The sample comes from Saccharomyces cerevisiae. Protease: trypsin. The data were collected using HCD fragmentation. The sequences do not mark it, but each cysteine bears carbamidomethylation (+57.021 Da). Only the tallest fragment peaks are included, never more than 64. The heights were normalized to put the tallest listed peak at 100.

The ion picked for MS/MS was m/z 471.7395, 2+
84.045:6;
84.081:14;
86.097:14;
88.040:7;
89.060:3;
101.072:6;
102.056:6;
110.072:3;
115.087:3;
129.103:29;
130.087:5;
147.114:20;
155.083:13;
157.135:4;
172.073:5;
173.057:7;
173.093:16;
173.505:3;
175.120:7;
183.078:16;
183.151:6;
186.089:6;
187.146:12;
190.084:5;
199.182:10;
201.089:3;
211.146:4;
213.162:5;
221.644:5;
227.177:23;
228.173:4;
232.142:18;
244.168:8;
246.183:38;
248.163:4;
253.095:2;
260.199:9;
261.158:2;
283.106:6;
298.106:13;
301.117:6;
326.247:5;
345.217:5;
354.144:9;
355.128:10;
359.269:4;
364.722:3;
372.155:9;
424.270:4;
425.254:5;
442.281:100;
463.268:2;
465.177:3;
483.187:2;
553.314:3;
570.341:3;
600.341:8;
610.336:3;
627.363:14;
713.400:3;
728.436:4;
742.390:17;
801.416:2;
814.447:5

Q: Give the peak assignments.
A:
y1: 175.120
y2: 232.142
y4: 442.281
y4²⁺: 221.644
y5: 570.341
y6: 627.363
y7: 742.390
b2: 201.089
y4-H2O: 424.270
y4-NH3: 425.254
y5-NH3: 553.314
y6-NH3: 610.336
b2-H2O: 183.078
b3-H2O: 298.106
b4-H2O: 355.128
b5-H2O: 483.187
a1: 102.056
a2: 173.093
int(DG): 173.057
int(PI-CO): 183.151
int(GQ): 186.089
int(PI): 211.146
int(DGQ): 301.117
int(ADGQ): 372.155
immonium E-H2O: 84.045
immonium L/I: 86.097
immonium D: 88.040
immonium Q: 101.072

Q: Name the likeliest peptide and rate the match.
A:
  EADGQPIGR (prob. 0.99)

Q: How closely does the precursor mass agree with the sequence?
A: Compared with the calculated m/z (471.7356), the error amounts to +8.3 ppm.

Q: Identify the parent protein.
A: Peptidyl-prolyl cis-trans isomerase (CPR1, P14832), residues 9 to 17.

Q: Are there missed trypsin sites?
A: Zero missed sites.